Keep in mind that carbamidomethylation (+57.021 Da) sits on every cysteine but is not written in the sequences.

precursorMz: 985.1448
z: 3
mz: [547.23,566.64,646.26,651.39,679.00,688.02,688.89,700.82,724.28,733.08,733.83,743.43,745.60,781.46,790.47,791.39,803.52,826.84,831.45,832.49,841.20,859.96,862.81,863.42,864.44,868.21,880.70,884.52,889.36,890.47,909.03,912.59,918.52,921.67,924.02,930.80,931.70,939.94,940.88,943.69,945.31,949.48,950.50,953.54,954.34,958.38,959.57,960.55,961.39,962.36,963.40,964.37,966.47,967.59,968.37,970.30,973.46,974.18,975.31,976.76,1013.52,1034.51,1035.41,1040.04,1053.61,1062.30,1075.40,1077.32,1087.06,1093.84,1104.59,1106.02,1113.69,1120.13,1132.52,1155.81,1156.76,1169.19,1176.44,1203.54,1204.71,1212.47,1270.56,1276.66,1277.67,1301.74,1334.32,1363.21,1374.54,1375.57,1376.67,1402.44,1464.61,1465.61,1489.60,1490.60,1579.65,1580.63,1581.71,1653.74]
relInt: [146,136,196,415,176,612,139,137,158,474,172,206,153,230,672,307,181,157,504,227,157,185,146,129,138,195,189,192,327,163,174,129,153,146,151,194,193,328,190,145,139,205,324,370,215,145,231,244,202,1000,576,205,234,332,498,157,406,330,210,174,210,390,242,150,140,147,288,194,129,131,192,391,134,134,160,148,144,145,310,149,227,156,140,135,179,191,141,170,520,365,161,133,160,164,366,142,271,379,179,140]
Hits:
- YINRPVM[Oxidation]SGPGLYDPTTIMNADELNR, probability 99%
Modified residues: oxidation on M7
Chemical formula: C127H201N35O42S2
Precursor mass error: +0.5 ppm
Explained intensity: 45%
Backbone bonds with an ion: 14 of 25
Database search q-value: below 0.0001
Observed mass: 2952.413 Da
Order not fixed by the main ion series: Y1-R4, P5-V6, M7-G9, P10-L12, N20-A21, L24-R26
Peak annotations:
  547.23 b4
  646.26 y5
  651.39 b12^2+
  688.02 y12^2+
  733.08 b13^2+
  743.43 b6
  781.46 b14-H2O^2+
  790.47 b14^2+
  826.84 y14^2+
  831.45 y7
  832.49 y7 M+1
  889.36 b16^2+
  939.94 b17^2+
  945.31 y8-NH3
  960.55 y17^2+
  962.36 y8
  963.40 y8 M+1
  1034.51 b9
  1035.41 b9 M+1
  1075.40 y9
  1106.02 y20^2+
  1176.44 y10
  1212.47 b22^2+
  1276.66 b23^2+
  1277.67 y11
  1374.54 y12
  1375.57 y12 M+1
  1464.61 b13
  1465.61 b13 M+1
  1489.60 y13
  1490.60 y13 M+1
  1579.65 b14

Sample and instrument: The sample was taken from Magallana gigas. Recorded for this sample: material: gill mitochondria; extract: phosphoprotein-enriched mitochondrial proteins. Proteins were proteolysed with trypsin. Fragments were measured at unit resolution, so match them within 0.5 m/z.